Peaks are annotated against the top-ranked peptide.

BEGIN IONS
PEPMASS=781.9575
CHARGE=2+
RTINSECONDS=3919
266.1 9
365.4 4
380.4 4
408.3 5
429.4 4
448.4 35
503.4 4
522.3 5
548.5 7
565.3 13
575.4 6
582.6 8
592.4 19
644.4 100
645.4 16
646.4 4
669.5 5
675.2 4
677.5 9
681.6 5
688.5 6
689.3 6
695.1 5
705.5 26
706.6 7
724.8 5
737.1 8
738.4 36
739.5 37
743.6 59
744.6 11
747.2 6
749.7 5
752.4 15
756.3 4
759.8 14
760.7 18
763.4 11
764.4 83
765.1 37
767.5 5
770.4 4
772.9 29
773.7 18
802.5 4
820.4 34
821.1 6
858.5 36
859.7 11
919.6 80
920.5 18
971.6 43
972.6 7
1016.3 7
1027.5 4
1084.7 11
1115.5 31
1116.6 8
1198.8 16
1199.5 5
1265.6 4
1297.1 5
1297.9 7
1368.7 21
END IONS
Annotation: y4 (448.4) | y6 (644.4) | y7 (743.6) | y8 (858.5) | y9 (971.6) | y10 (1084.7) | y11 (1198.8) | y12 (1297.9) | y13 (1368.7) | b3 (266.1) | b4 (365.4) | b6 (592.4) | b7 (705.5) | b8 (820.4) | b9 (919.6) | b11 (1115.5) | b6-NH3 (575.4) | b7-NH3 (688.5) | b8-H2O (802.5) | a7 (677.5) | precursor-H2O^2+ (772.9) | y6 isotope (645.4) | b7 isotope (706.6) | y7 isotope (744.6) | y8 isotope (859.7) | b9 isotope (920.5) | y9 isotope (972.6) | b11 isotope (1116.6)
Interpretation: GHAVNLLDVPVPVAR(+6) (confidence 0.99)
PTMs: a heavy SILAC label on R15; Elemental formula: C64[13C]6H117N21O19; Monoisotopic mass: 1561.9036 Da; Bond coverage: 9 of 14; From protein: Dynamin-1-like protein (Dnm1l, Q8K1M6); Residues: 620-634; Order not shown by the fragments: G1-H2, P10-V11, P12-R15

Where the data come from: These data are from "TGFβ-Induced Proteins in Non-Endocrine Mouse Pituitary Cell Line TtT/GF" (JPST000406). Material from Mus musculus was analysed. The proteins were cleaved with trypsin. Data acquired on LTQ Orbitrap. Expect fragment mass errors of up to 0.5 m/z.